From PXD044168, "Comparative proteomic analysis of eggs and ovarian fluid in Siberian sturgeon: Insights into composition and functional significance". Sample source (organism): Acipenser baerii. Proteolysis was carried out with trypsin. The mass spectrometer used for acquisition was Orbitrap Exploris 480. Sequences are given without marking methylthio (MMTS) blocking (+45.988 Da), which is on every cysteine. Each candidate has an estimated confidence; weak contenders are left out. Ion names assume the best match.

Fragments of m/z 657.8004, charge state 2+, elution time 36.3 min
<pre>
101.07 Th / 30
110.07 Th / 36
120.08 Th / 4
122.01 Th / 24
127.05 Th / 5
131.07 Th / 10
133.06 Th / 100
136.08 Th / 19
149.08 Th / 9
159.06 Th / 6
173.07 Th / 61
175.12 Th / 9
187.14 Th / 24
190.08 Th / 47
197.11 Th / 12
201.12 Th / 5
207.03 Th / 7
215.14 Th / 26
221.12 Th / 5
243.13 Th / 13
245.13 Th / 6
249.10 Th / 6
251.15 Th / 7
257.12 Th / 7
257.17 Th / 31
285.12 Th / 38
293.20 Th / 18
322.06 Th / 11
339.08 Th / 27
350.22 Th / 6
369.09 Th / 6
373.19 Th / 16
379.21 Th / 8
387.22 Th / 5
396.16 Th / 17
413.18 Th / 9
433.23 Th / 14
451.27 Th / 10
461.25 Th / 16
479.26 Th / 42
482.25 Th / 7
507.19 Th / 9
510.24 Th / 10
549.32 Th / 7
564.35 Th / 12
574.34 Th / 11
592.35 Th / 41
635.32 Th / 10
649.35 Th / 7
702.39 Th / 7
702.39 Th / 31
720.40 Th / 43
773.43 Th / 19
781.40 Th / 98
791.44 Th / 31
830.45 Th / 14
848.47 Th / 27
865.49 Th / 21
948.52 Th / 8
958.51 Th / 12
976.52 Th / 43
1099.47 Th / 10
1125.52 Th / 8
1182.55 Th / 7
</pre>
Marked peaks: 133.06 y1, 339.08 y3, 479.26 b4, 592.35 b5, 720.40 b6, 791.44 b7, 848.47 b8, 976.52 b9, 1125.52 b10, 1182.55 b11, 322.06 y3-NH3, 461.25 b4-H2O, 574.34 b5-H2O, 702.39 b6-H2O, 773.43 b7-H2O, 387.22 b7-H2O^2, 830.45 b8-H2O, 958.51 b9-H2O, 215.14 a2, 451.27 a4, 564.35 a5, 948.52 a9, 207.03 int. CG, 251.15 int. HL, 257.12 int. QAG, 350.22 int. IVH, 379.21 int. HLQ, 101.07 imm Q, 110.07 imm H
Candidate: EIVHLQAGQCGN
Confidence in the match: 50%
Runners-up: EIVHIQAGQCGN (prob. 50%)
Observed mass: 1313.586 Da